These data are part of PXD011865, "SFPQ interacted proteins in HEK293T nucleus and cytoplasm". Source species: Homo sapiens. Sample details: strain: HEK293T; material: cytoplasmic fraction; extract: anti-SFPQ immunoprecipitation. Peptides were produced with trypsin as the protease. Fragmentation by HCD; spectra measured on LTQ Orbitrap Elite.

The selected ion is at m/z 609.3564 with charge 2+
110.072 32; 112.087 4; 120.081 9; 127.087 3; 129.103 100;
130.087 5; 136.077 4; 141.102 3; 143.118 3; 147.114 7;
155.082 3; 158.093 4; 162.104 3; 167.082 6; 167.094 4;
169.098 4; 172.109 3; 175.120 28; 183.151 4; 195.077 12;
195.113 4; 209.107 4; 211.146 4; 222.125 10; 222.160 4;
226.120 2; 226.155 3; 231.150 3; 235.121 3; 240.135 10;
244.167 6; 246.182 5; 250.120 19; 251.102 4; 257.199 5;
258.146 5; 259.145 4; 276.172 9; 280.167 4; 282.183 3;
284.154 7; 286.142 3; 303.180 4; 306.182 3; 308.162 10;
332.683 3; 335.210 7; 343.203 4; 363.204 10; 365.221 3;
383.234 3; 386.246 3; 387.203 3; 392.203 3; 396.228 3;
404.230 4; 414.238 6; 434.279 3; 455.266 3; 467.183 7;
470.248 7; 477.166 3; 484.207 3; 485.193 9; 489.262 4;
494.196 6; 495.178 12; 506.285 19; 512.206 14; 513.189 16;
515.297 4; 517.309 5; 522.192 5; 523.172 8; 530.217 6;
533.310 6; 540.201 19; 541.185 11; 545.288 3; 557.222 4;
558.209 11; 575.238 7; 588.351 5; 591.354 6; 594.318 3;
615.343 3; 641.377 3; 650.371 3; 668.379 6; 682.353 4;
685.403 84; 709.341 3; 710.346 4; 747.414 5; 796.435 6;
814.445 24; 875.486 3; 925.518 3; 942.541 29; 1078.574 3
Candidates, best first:
1) FKKEPALTAGR (prob. 0.99)
Mods: none | Elemental formula: C55H92N16O15 | Calculated monoisotopic mass: 1216.6928 Da | Precursor mass error: +4.5 ppm | Matched intensity: 30% | Backbone bonds with an ion: 8 of 10 | Organism: Homo sapiens | Order taken from the database: F1-K2, A9-G10
Annotation: y1 (175.120) | y3 (303.180) | y4 (404.230) | y5 (517.309) | y6 (588.351) | y7 (685.403) | y7²⁺ (343.203) | y8 (814.445) | y9 (942.541) | b2 (276.172) | b4 (533.310) | y1-NH3 (158.093) | y4-NH3 (387.203) | y7-NH3 (668.379) | y8-H2O (796.435) | y9-NH3 (925.518) | b2-NH3 (259.145) | b4-H2O (515.297) | internal PAL (282.183) | imm(R-NH3) (112.087) | imm(F) (120.081)